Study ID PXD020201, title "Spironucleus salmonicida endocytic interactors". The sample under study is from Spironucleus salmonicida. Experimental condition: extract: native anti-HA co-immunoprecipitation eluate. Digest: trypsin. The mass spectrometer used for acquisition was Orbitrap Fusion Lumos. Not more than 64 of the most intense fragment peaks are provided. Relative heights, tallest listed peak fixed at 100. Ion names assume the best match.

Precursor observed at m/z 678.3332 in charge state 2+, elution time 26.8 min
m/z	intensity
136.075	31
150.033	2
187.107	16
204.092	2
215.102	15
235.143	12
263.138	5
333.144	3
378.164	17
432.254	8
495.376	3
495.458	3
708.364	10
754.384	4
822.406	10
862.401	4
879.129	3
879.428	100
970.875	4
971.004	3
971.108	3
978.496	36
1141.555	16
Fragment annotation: y(4) (432.254), y(6) +FE (708.364), y(7) +N (822.406), y(8) +G (879.428), y(9) +V (978.496), y(10) +Y (1141.555), b(2) +DV (215.102), b(3) +Y (378.164), y(8)-NH3 (862.401), a(2) (187.107), VY-CO internal (235.143), VY internal (263.138), Y immonium (136.075)
Potential peptides: {"DVYVGNFESGLR": "99%"}
Error: +0.1 ppm
Intensity explained: 90%
Cleavages seen: 6 of 11
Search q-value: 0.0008